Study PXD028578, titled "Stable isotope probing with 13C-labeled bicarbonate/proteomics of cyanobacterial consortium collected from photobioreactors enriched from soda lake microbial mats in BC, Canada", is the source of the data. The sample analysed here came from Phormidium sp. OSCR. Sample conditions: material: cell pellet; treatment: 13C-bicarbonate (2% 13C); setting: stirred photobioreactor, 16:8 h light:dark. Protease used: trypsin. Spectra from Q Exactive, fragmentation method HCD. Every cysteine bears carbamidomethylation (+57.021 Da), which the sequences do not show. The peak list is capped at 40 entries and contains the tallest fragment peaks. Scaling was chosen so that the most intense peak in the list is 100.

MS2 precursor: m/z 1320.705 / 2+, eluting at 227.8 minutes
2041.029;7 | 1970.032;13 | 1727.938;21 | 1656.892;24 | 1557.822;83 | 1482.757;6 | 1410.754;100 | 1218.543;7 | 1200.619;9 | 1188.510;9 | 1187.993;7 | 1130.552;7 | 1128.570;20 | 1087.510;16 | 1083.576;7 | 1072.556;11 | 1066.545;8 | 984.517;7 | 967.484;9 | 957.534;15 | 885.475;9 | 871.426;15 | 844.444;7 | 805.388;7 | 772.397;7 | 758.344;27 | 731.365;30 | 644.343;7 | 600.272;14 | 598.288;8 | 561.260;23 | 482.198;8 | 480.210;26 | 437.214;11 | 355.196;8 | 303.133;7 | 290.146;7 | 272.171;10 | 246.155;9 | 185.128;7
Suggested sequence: LALSTNANQAVFPLQDLLGLGEEAR [near certain]
Calculated monoisotopic mass: 2639.3919 Da
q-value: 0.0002
Order taken from the database: L1-A2, L3-A7, N8-Q9, P13-L14, G19-L20, G21-E23, A24-R25
Assigned peaks:
y13: 1410.754
y14: 1557.822
y7: 731.365
y15: 1656.892
y5: 561.260
y16: 1727.938
y9: 957.534
y18: 1970.032
y10: 1072.556
y2: 246.155
y11: 1200.619
b10-NH3: 967.484
b11-NH3: 1066.545
y8: 844.444
b11: 1083.576
b10: 984.517
b2: 185.128